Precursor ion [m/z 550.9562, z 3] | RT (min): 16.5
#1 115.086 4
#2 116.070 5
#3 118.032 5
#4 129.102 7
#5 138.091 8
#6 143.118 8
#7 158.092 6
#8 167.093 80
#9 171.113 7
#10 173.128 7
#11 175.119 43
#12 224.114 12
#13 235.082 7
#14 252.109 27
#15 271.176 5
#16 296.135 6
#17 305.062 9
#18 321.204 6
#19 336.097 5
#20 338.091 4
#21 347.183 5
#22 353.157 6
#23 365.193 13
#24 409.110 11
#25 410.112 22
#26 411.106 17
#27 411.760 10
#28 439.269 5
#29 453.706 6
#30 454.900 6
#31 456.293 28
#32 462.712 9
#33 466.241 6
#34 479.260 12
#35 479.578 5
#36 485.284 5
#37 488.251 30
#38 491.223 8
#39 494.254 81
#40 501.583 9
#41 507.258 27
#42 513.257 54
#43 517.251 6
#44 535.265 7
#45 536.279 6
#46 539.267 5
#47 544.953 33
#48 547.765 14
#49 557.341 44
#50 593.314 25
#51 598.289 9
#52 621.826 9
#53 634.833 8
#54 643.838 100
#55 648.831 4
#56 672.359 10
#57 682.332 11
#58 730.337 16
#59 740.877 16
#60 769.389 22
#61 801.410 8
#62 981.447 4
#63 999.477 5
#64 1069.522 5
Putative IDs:
#1 IGH(+57.02)TVEREDTPAIR | highly likely
#2 (+57.02)-IGHTVEREDTPAIR | less likely
Elemental formula: C69H115N23O24 | Calculated monoisotopic mass: 1649.8485 Da | Bond coverage: 10 of 13 | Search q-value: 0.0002 | Precursor neutral mass: 1649.847 Da | Order taken from the database: V5-E6, E8-D9, P11-A12
Peak labels under the best match:
143.118 → a2+
158.092 → y1-NH3+
171.113 → b2+
175.119 → y1+
224.114 → internal GH(+57.02)-CO
252.109 → internal GH(+57.02)
271.176 → y2-NH3+
296.135 → internal H(+57.02)T
347.183 → b3-H2O+
353.157 → internal GH(+57.02)T
365.193 → b3+
439.269 → y4-NH3+
456.293 → y4+
466.241 → b4+
479.260 → y8++
494.254 → y12+++
535.265 → y9-NH3++
544.953 → p-H2O+++
547.765 → b9++
557.341 → y5+
593.314 → y10++
598.289 → b10++
634.833 → y11-H2O++
643.838 → y11++
682.332 → b12++
740.877 → y12++
769.389 → y13++
801.410 → y7+
1069.522 → y9-NH3+

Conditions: Sample conditions: method: data-dependent acquisition. Enzymatic digestion was performed using trypsin. MS2 fragmentation method: HCD.